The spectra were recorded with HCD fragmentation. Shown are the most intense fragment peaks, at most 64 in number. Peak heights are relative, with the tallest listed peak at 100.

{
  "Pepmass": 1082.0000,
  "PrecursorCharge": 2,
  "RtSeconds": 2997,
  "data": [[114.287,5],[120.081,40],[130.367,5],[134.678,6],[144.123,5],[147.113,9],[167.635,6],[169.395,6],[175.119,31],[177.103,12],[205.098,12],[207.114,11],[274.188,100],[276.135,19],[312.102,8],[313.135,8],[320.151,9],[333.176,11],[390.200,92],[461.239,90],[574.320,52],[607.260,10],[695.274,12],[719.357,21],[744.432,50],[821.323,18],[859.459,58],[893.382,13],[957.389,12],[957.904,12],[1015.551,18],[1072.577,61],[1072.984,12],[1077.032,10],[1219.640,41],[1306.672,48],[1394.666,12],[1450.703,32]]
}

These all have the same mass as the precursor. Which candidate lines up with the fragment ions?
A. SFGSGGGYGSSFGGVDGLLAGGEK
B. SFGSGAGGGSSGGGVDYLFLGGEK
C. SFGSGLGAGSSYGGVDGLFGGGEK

SFGSGGGYGSSFGGVDGLLAGGEK (A). Matched b and y ions by option: 11 for A, 3 for B and 3 for C.

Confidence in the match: strong, 90%
What each peak is: Imm-F = 120.081; y1 = 147.113; internal FG-28 = 177.103; internal FG = 205.098; a2 = 207.114; y3 = 333.176; y4 = 390.200; y5 = 461.239; y6 = 574.320; b8-18 = 695.274; y8 = 744.432; y9 = 859.459; y11 = 1015.551; y12 = 1072.577; y13 = 1219.640; y14 = 1306.672